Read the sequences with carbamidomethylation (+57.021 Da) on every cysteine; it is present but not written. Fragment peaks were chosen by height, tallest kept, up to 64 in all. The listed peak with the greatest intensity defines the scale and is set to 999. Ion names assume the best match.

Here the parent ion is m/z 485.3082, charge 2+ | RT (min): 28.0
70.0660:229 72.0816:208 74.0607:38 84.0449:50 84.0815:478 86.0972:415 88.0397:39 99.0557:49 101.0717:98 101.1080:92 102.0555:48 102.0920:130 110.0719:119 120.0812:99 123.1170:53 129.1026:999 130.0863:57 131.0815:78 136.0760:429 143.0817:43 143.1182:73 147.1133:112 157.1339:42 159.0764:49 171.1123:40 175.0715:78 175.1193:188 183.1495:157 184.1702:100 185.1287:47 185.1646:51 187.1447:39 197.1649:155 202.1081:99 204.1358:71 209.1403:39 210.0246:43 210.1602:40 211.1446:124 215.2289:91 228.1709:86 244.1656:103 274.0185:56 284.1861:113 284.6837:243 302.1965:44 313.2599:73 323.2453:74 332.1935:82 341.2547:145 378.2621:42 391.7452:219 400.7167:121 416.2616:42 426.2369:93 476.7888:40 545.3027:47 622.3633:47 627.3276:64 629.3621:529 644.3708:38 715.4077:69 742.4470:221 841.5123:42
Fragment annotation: y1 147.1133 | y2 204.1358 | y3 332.1935 | y6 629.3621 | y7 742.4470 | y8 841.5123 | b2 228.1709 | b3 341.2547 | y1-H2O 129.1026 | y1-NH3 130.0863 | b2-H2O 210.1602 | b2-NH3 211.1446 | b3-H2O 323.2453 | a1 101.1080 | a3 313.2599 | internal PSLQ 426.2369 | immonium P 70.0660 | immonium V 72.0816 | immonium Q-NH3 84.0449 | immonium K-NH3 84.0815 | immonium L/I 86.0972 | immonium Q 101.0717
Interpretation: KVIPSLQGK (confidence 0.99)
Theoretical neutral mass: 968.6019 Da
Precursor mass error: -0.0 ppm
Bonds covered: 6 of 8
Observed mass: 968.602 Da
Order taken from the database: P4-L6

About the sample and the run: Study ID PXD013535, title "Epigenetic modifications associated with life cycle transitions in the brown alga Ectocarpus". Species sampled: Ectocarpus siliculosus. Recorded for this sample: strain: Ec32; material: histones from isolated nuclei; extract: acid-extracted histones, SDS-PAGE gel band, protease digest. Proteins were subjected to digestion with trypsin. Which instrument and fragmentation? Q Exactive HF-X and HCD.